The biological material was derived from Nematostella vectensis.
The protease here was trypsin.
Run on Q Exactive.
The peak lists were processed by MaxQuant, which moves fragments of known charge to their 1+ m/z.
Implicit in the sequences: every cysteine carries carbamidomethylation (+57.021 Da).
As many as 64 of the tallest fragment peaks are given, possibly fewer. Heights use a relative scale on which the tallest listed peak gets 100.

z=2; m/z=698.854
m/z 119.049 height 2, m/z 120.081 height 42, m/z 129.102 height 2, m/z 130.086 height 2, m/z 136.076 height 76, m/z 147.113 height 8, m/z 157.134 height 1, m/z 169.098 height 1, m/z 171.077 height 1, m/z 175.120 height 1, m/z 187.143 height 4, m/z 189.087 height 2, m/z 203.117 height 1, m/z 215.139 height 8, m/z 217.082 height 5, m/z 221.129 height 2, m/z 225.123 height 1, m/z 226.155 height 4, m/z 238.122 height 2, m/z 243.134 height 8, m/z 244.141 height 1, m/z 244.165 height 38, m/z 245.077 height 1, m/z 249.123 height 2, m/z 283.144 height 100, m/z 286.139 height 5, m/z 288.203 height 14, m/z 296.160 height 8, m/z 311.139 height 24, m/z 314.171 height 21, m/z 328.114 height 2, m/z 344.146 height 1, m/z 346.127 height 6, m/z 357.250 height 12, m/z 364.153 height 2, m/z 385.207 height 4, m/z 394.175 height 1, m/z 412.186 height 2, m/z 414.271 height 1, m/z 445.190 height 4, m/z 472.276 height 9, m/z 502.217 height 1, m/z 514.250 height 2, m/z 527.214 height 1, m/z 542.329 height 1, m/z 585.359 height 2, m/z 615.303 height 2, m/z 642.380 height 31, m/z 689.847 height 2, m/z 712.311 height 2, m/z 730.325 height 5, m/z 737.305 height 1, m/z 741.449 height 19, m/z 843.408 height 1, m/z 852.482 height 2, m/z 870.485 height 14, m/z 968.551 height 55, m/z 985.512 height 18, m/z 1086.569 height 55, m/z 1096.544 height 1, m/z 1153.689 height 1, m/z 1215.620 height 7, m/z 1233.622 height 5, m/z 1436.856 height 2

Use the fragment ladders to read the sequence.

The precursor is at m/z 698.854, its charge is 2+, and its neutral mass is 1395.693 Da.

y-ion ladder, read starting at the C-terminus, from H2O plus a proton (19.018):
y1 147.113: +128.095 = K
y2 244.165: +97.052 = P
y3 357.250: +113.085 = L/I
y4 472.276: +115.026 = D
y5 585.359: +113.083 = L/I
y6 642.380: +57.021 = G
y7 741.449: +99.069 = V
y8 870.485: +129.036 = E
y9 985.512: +115.027 = D
y10 1086.569: +101.057 = T
y11 1233.622: +147.053 = F
From: last y ion; to: whole peptide (MH+); difference: 163.08 = Y

b ions, from the N-terminus, starting at a proton (1.007):
b2 311.139: +310.132 = maybe F + Y; order not shown
b3 412.186: +101.047 = T
b4 527.214: +115.028 = D

Peptide: YFTDEVGIDLPK | calculated mass: 1395.692 Da. These steps cannot tell L from I.

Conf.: very high
Interpreted peaks: y1 at 147.113 | y2 at 244.165 | y3 at 357.250 | y4 at 472.276 | y5 at 585.359 | y6 at 642.380 | y7 at 741.449 | y8 at 870.485 | y9 at 985.512 | y10 at 1086.569 | y11 at 1233.622 | b2 at 311.139 | b3 at 412.186 | b4 at 527.214 | y1-H2O at 129.102 | y1-NH3 at 130.086 | y2-H2O at 226.155 | y8-H2O at 852.482 | y11-H2O at 1215.620 | b3-H2O at 394.175 | b6-H2O at 737.305 | a2 at 283.144 | precursor-H2O(2+) at 689.847 | int. TD-CO at 189.087 | int. TD at 217.082 | int. FT-CO at 221.129 | int. DE at 245.077 | int. FT at 249.123 | int. EVG at 286.139 | int. TDE-H2O at 328.114 | int. DEV at 344.146 | int. TDE at 346.127 | int. FTD at 364.153 | int. VGID at 385.207 | int. TDEV at 445.190 | Imm-F at 120.081 | Imm-Y at 136.076